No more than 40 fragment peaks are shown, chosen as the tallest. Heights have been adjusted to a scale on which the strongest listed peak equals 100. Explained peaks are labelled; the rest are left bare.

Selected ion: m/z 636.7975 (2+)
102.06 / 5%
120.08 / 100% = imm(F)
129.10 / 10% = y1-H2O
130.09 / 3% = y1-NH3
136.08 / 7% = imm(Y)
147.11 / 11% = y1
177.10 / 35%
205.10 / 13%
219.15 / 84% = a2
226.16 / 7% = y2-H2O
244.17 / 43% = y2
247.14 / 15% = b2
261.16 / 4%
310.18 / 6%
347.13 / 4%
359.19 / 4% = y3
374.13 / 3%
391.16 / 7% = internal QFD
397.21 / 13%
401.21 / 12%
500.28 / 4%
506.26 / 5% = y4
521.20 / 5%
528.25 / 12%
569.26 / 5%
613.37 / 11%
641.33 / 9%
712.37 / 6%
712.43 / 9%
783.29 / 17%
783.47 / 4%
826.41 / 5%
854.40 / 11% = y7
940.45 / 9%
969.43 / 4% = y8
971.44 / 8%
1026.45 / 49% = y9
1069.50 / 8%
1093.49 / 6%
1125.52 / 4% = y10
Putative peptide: FVGDGYQFDPK
Chance of being right: 0.99
Modified residues: none | Molecular formula: C60H81N13O18 | Calculated mass: 1271.5823 Da | Share of listed intensity explained: 63% | Backbone bonds with an ion: 8 of 10 | From protein: NADH-quinone oxidoreductase subunit I (nuoI, A0A060HFL4) | Residues: 35-45 | Protein's organism: Nitrososphaera viennensis | Measured neutral mass: 1271.580 Da | Order not fixed by the main ion series: G5-Q7

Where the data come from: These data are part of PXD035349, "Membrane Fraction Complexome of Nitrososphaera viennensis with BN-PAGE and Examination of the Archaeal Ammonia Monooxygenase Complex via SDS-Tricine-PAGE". Organism: Nitrososphaera viennensis EN76. The sample: strain: EN76; material: membrane fraction; medium: freshwater medium with ammonium chloride and pyruvate; setting: continuous bioreactor culture; extract: n-dodecyl-beta-D-maltoside solubilised membrane proteins, gel bands. The peptides come from proteins digested with trypsin. Analysis was carried out on Q Exactive HF. Fragment m/z values are singly charged equivalents where a charge could be assigned, and as recorded otherwise.